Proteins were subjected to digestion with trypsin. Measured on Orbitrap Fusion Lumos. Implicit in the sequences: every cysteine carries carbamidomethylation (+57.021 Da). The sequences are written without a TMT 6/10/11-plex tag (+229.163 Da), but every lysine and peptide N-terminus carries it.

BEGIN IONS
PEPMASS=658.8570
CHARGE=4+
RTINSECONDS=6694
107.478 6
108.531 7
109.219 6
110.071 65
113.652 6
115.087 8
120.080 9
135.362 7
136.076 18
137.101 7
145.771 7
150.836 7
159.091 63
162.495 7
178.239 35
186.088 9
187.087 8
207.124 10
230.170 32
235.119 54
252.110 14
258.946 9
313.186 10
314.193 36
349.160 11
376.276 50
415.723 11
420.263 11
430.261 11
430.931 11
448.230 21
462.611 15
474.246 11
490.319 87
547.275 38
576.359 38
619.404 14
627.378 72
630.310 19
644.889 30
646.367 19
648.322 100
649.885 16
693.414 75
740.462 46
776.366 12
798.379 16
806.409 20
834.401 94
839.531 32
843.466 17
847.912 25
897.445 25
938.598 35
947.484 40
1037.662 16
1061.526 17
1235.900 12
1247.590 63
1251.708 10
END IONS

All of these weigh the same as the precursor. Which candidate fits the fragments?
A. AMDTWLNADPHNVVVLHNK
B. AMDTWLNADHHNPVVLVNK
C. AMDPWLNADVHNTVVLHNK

Select A (AMDTWLNADPHNVVVLHNK).

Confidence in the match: 99%
Ion assignments:
b4: 648.32
b5: 834.40
y2: 490.32
y10++: 693.41
y3: 627.38
immonium H: 110.07
b9: 1247.59
immonium W: 159.09
int PH: 235.12
y1: 376.28
y4: 740.46
b6: 947.48
y8++: 576.36
b3: 547.28
y3++: 314.19
y6: 938.60
y5: 839.53
tag ion: 230.17
y9++: 644.89
b13++: 847.91
b14++: 897.45
int PHNV: 448.23
a5: 806.41
b4-H2O: 630.31
int PHNVVV: 646.37
b7: 1061.53
y13++: 843.47
b12++: 798.38
y7: 1037.66
y10+++: 462.61
int HN: 252.11
y9+++: 430.26
int PHN: 349.16
int PH-CO: 207.12
int NVV: 313.19
int NA: 186.09